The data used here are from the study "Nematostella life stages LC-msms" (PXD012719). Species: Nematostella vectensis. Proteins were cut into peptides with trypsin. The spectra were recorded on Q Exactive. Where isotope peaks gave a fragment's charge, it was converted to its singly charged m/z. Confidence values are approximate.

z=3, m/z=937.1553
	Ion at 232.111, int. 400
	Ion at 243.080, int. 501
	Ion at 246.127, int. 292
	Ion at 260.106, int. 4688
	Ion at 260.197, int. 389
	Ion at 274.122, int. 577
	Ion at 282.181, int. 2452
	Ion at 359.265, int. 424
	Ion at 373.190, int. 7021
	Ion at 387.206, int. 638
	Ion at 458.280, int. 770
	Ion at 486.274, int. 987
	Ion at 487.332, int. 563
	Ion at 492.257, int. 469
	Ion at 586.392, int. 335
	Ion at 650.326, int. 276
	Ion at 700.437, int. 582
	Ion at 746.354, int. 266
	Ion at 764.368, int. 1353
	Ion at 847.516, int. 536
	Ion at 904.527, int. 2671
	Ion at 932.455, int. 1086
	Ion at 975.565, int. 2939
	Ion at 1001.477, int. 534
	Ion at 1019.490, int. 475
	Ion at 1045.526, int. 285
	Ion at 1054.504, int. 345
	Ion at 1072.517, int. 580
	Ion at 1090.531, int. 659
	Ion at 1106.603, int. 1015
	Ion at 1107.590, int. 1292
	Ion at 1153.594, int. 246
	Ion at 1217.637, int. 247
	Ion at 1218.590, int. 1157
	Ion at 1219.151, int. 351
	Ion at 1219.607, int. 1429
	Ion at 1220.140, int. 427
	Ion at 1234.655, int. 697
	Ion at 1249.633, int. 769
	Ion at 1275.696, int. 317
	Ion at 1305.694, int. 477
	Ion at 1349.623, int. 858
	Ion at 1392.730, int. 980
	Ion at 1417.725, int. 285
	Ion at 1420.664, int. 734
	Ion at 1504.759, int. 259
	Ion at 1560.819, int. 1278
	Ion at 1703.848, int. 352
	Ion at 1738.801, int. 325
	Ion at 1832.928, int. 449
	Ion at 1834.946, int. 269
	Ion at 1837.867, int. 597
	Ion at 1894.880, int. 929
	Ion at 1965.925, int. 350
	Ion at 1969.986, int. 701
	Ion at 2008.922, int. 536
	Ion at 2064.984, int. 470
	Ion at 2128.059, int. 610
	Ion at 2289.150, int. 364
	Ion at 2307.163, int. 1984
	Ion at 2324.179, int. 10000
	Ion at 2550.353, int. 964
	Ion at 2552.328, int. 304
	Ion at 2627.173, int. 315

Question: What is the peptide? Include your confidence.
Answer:
- VC(cam)LIPVSAHGTNPASAQMAGFNVQVIK, very high, 99%

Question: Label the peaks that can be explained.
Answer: [(232.111, "a2"), (246.127, "internal C(cam)L-CO"), (260.106, "b2"), (260.197, "y2"), (274.122, "internal C(cam)L"), (359.265, "y3"), (373.190, "b3"), (387.206, "internal C(cam)LI"), (458.280, "a4"), (486.274, "b4"), (492.257, "internal PVSAH"), (586.392, "y5"), (700.437, "y6"), (904.527, "y8"), (975.565, "y9"), (1106.603, "y10"), (1153.594, "y23-H2O++"), (1217.637, "y11-NH3"), (1234.655, "y11"), (1249.633, "b12"), (1305.694, "y12"), (1392.730, "y13"), (1417.725, "b14"), (1504.759, "b15"), (1560.819, "y15"), (1703.848, "b17"), (1832.928, "y18"), (1969.986, "y19"), (2128.059, "y21"), (2307.163, "y23-NH3"), (2324.179, "y23"), (2550.353, "y25")]

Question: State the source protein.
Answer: Putative treble-clef zinc-finger domain-containing protein (NEMVEDRAFT_v1g213342, A7SJS0), residues 196 to 222.